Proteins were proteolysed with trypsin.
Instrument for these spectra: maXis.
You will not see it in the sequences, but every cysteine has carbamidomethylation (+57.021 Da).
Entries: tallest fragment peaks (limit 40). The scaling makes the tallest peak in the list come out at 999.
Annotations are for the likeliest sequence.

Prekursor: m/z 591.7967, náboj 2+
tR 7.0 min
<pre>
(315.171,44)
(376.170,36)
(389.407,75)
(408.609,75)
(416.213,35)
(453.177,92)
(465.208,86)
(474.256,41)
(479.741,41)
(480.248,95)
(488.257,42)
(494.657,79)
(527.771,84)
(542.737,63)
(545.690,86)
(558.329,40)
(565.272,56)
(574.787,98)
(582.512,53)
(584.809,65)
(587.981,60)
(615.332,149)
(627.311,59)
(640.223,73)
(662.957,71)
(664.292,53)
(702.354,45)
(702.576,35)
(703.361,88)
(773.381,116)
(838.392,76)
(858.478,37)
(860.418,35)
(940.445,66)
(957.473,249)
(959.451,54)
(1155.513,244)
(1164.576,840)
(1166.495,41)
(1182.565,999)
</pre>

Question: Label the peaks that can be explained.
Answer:
| m/z | ion |
|---|---|
| 527.771 | y(11)++ |
| 615.332 | y(6) |
| 702.354 | y(7) |
| 773.381 | y(8) |
| 860.418 | y(9) |
| 940.445 | y(10)-NH3 |
| 957.473 | y(10) |

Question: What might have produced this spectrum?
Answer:
1. QPPSASGTPGQR | 0.99

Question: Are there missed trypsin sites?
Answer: There are none.